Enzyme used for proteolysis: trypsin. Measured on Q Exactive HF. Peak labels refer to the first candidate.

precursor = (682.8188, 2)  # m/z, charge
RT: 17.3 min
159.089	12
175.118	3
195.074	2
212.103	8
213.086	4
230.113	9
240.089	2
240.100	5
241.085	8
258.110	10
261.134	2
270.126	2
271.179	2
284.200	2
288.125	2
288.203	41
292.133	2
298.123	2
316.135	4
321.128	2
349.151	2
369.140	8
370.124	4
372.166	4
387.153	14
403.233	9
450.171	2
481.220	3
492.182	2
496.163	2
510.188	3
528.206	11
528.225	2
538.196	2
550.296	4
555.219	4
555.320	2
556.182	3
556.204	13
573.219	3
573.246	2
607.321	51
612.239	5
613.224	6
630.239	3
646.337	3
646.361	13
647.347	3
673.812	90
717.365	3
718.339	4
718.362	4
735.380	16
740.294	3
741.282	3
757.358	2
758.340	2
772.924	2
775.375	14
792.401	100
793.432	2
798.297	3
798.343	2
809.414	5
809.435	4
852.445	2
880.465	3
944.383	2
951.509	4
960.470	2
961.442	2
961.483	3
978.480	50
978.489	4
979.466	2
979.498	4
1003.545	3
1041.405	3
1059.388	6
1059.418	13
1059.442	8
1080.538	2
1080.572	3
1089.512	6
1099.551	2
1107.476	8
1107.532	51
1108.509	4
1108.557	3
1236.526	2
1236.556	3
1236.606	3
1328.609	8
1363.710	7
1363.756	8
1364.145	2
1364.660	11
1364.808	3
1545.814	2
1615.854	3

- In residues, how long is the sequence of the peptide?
  11 residues in total.

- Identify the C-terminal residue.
  Residue: arginine (R).

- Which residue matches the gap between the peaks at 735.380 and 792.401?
  The interval measures 57.021 and matches glycine (G), residue mass 57.021.

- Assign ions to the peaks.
  175.118 y1 +R | 288.203 y2 +L | 403.233 y3 +D | 550.296 y4 +F | 607.321 y5 +G | 735.380 y6 +Q | 792.401 y7 +G | 978.480 y8 +W | 1107.532 y9 +E | 1236.556 y10 +E | 258.110 b2 +QE | 387.153 b3 +E | 573.219 b4 +W | 271.179 y2-NH3 | 717.365 y6-H2O | 718.362 y6-NH3 | 775.375 y7-NH3 | 960.470 y8-H2O | 961.442 y8-NH3 | 1089.512 y9-H2O | 240.100 b2-H2O | 241.085 b2-NH3 | 369.140 b3-H2O | 370.124 b3-NH3 | 555.219 b4-H2O | 556.204 b4-NH3 | 612.239 b5-H2O | 613.224 b5-NH3 | 740.294 b6-H2O | 741.282 b6-NH3 | 798.297 b7-NH3 | 944.383 b8-H2O | 1059.418 b9-H2O | 230.113 a2 | 673.812 prec-H2O++ | 372.166 internal WGQ | 159.089 W immonium

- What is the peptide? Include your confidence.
  QEEWGQGFDLR - 99%